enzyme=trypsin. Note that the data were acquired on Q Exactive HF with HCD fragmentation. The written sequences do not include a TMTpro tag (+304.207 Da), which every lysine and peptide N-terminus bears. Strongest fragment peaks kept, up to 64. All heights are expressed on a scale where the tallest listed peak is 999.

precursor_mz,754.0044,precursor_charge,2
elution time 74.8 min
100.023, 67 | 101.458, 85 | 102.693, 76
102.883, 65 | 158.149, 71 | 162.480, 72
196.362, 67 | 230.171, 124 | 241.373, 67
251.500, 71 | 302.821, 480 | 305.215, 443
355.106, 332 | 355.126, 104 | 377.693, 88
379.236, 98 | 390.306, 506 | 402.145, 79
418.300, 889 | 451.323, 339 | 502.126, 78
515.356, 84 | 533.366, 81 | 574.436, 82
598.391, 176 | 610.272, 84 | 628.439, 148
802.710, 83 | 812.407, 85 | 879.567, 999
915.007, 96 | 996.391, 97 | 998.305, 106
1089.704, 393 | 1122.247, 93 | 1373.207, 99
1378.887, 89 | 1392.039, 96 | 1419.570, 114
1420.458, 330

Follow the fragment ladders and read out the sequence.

From precursor m/z 754.0044 and charge 2+, the neutral mass comes to 1505.994 Da.

y ions read from the C-terminal end; the starting point is water plus a proton (19.018):
y1 451.323: +432.305 = K(+304.21)
y2 598.391: +147.068 = F
y 879.567: +281.176 = a stretch that the mass alone does not identify
y 1089.704: +210.137 = perhaps L/I + P (order unknown)
How far from the last y ion to MH+? 417.30 = L/I with the terminal +304.21

b-ion series, N-terminus onward, starting at 1.007 (a proton):
b1 418.300: +417.293 = L/I with the terminal +304.21
b2 515.356: +97.056 = P
b3 628.439: +113.083 = L/I

The steps fix LPL<281.176>FK, where a mass stands for residues that they leave open. L stands for leucine or isoleucine, which have the same mass.

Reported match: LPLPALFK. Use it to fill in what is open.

PAL accounts for the 281.176 gap (calc. 281.174).
The peptide's calculated mass is 1505.983 Da.

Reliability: fairly high, 90%
Fragment annotation: 305.215 (whole tag) | 379.236 (internal PLPA) | 390.306 (a1) | 418.300 (b1) | 451.323 (y1) | 515.356 (b2) | 598.391 (y2) | 628.439 (b3) | 879.567 (y5) | 1089.704 (y7)